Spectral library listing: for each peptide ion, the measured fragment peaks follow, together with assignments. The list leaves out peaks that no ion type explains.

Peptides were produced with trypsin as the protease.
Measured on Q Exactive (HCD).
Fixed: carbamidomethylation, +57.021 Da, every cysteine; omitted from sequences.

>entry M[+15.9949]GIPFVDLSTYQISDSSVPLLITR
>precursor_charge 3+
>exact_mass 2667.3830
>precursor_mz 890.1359
M/Z	I (%)	assignment
183.15	8	internal IP-CO
197.13	2	internal VP
201.12	8	internal LS
203.07	4	internal SD
205.06	21	b2
211.14	11	internal IP
215.14	2	internal IT
217.13	6	internal PF-CO
229.12	4	internal DL
242.15	4	internal QI
245.13	10	internal PF
254.15	15	b3-CH4SO
259.14	2	y2-NH3
268.16	2	internal GIP
276.17	11	y2
290.10	2	internal SDS
290.15	13	a3
292.13	9	internal YQ
298.14	2	internal DLS-H2O
316.15	2	internal DLS
318.15	68	b3
324.23	9	internal PLL
344.20	7	internal PFV
356.74	6	y6++
389.25	11	y3
393.18	2	internal TYQ
459.22	21	internal PFVD
502.33	8	y4
572.31	13	internal PFVDL
615.42	4	y5
633.34	2	a6
659.34	5	internal PFVDLS
661.33	8	b6
695.44	5	y6-NH3
712.47	100	y6
758.35	2	b7-H2O
776.36	5	b7
811.54	14	y7
898.57	15	y8
958.47	2	b9-H2O
976.48	2	b9
985.60	23	y9
1059.52	4	b10-H2O
1100.63	18	y10
1169.65	5	y11-H2O
1187.66	50	y11
1222.58	2	b11-H2O
1240.59	2	b11
1241.60	2	b11 M+1
1300.75	18	y12
1368.65	6	b12
1411.79	2	y13-NH3
1428.81	5	y13
Probability: 0.99

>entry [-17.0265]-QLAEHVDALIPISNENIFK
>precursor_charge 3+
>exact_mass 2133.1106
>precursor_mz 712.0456
M/Z	I (%)	assignment
147.11	5	y1
183.15	50	internal IP-CO
197.13	2	a2
200.14	1	internal NI-CO
201.09	1	internal AE
201.12	2	internal IS
202.08	4	internal SN
211.14	15	internal IP
226.08	1	internal NE-H2O
228.13	2	internal NI
237.13	2	internal HV
244.09	5	internal NE
276.17	2	y2-H2O
280.17	1	internal PIS-H2O
294.18	12	y2
298.18	4	internal PIS
331.12	4	internal SNE
352.16	3	internal HVD
357.18	1	internal ENI
358.13	3	internal NEN
388.68	1	b7++
407.27	3	y3
412.22	2	internal PISN
423.20	3	internal HVDA
445.17	9	internal SNEN
471.22	2	internal NENI
521.31	6	y4
522.28	2	y9-H2O++
522.78	2	y9-H2O++ M+1
531.28	28	y9++
534.27	13	a5
541.26	5	internal PISNE
544.25	2	b5-H2O
562.26	37	b5
633.33	7	a6
650.35	3	y5
655.30	9	internal PISNEN
661.33	21	b6
747.37	1	y6-NH3
758.35	1	b7-H2O
764.39	6	y6
776.36	45	b7
819.40	6	a8
829.38	2	b8-H2O
834.40	3	y7-NH3
847.39	100	b8
851.42	52	y7
932.48	16	a9
942.47	2	b9-H2O
960.48	71	b9
964.51	15	y8
1043.55	2	y9-H2O
1044.54	4	y9-NH3
1045.56	5	a10
1061.56	52	y9
1073.56	15	b10
Probability: 0.99

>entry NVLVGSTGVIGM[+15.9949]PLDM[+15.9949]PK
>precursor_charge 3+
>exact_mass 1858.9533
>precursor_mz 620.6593
M/Z	I (%)	assignment
129.10	7	y1-H2O
147.11	4	y1
157.10	3	internal VG
159.08	2	internal TG
171.11	3	internal IG
183.15	5	internal PL-CO
185.16	16	internal VL-CO
186.12	100	a2
201.12	3	internal LD-CO
205.06	7	internal GM[+15.9949]
211.14	3	internal PL
213.16	8	internal VL
214.12	63	b2
226.16	4	y2-H2O
229.12	3	internal LD
244.17	16	y2
258.14	7	internal TGV
270.18	3	internal LVG
299.21	4	a3
303.13	3	internal GSTG
309.19	5	b3-H2O
310.18	3	b3-NH3
318.15	4	internal IGM[+15.9949]
326.17	9	internal PLD
326.69	3	y6-CH4SO++
327.20	52	b3
358.69	17	y6++
391.20	14	y3
400.20	4	y7-CH4SO++
426.27	6	b4
432.20	4	y7++
442.23	5	y4-CH4SO
473.21	10	internal M[+15.9949]PLD
483.29	3	b5
506.23	10	y4
555.31	3	y5-CH4SO
652.37	41	y6-CH4SO
698.36	3	y6-H2O
710.38	6	b8-H2O
716.36	69	y6
728.40	5	b8
799.40	5	y7-CH4SO
809.45	3	b9-H2O
827.46	4	b9
856.42	29	y8-CH4SO
863.40	5	y7
920.42	27	y8
969.51	17	y9-CH4SO
1033.51	14	y9
1125.60	3	y11-CH4SO
1189.60	3	y11
1370.71	2	y14-CH4SO
1371.70	2	y14-CH4SO M+1
Probability: 0.99

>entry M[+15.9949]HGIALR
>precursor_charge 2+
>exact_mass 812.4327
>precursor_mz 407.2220
M/Z	I (%)	assignment
86.10	98	Imm-L/I
110.07	45	Imm-H
112.09	6	Imm-R-NH3
158.09	12	y1-NH3
175.12	50	y1
221.10	74	b2-CH4SO
242.15	8	internal GIA
257.11	12	a2
267.09	4	b2-H2O
271.18	7	y2-NH3
278.12	7	b3-CH4SO
285.10	23	b2
288.20	7	y2
333.71	63	y6++
342.12	5	b3
342.21	6	y3-NH3
359.24	22	y3
375.22	24	p-CH4SO++
398.22	2	p-H2O++
472.32	14	y4
526.24	3	b5
529.34	100	y5
666.40	9	y6
Probability: 0.99

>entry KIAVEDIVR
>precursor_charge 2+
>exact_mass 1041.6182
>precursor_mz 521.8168
M/Z	I (%)	assignment
84.08	100	Imm-K-NH3
86.10	26	Imm-L/I
101.11	14	a1
102.06	1	Imm-E
112.09	1	Imm-R-NH3
143.12	2	internal AV-CO
157.13	4	internal IA-CO
158.09	2	y1-NH3
171.11	3	internal AV
175.12	15	y1
185.13	3	internal IA
201.12	2	internal VE-CO
214.19	5	a2
224.18	5	b2-H2O
225.16	4	b2-NH3
229.12	2	internal VE
242.19	7	b2
257.16	2	y2-NH3
274.19	1	y2
285.23	2	a3
296.20	2	b3-NH3
313.22	2	b3
387.27	13	y3
415.18	2	internal AVED
457.23	1	internal VEDI
502.30	6	y4
513.30	3	p-NH3++
631.34	11	y5
730.41	12	y6
801.44	69	y7
914.53	22	y8
Probability: 0.99

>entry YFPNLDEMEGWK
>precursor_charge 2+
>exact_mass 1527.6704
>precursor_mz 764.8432
M/Z	I (%)	assignment
120.08	65	Imm-F
129.10	37	y1-H2O
130.09	16	y1-NH3
136.08	100	Imm-Y
147.11	32	y1
159.08	3	internal EG-CO
159.09	16	Imm-W
184.11	9	internal PN-CO
187.07	4	internal EG
200.14	5	internal NL-CO
201.12	8	internal LD-CO
212.10	56	internal PN
228.13	12	internal NL
229.12	5	internal LD
283.14	73	a2
311.14	3	b2
325.19	10	internal PNL
343.16	3	internal NLD
390.21	13	y3
440.21	4	internal PNLD
501.24	3	y4-H2O
519.26	14	y4
601.27	12	y10-NH3++
609.78	24	y10++
650.30	4	y5
761.33	3	y6-H2O
779.34	12	y6
894.37	21	y7
1007.45	20	y8
1121.49	28	y9
1218.55	39	y10
Probability: 0.99